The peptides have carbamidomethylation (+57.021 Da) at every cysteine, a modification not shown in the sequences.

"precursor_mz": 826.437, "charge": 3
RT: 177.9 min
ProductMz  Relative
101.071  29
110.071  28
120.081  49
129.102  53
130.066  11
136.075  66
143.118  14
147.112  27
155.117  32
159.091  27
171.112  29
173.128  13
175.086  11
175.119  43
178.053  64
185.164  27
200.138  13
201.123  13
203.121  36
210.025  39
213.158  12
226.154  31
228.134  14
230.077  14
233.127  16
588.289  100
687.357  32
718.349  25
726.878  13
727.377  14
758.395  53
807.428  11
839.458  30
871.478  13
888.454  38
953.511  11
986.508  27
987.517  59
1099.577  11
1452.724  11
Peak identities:
175.119 → y1
588.289 → y5
687.357 → y6
758.395 → y7
871.478 → y8
986.508 → y9
1099.577 → y10
726.878 → y13++
839.458 → y15++
203.121 → a2
101.071 → imm(Q)
727.377 → y13++ isotope
Possible identities:
#1 VMDNLNLPKPQQIDIAVPANMR, 90%
PTMs: none; Chemical formula: C107H181N31O32S2; Calculated mass: 2476.2930 Da; Explained intensity: 35%; Backbone bonds with an ion: 9 of 21; Organism: Mus musculus; Stretches of unproven order: V1-L7, P8-K9, P10-Q12, P18-M21

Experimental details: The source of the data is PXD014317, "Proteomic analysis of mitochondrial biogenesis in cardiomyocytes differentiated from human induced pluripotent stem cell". The study's record names Homo sapiens and Mus musculus. Conditions of this sample: material: heart; time: adult (90 days); extract: mitochondria-enriched protein extract. Protease: trypsin. Instrument for these spectra: Q Exactive.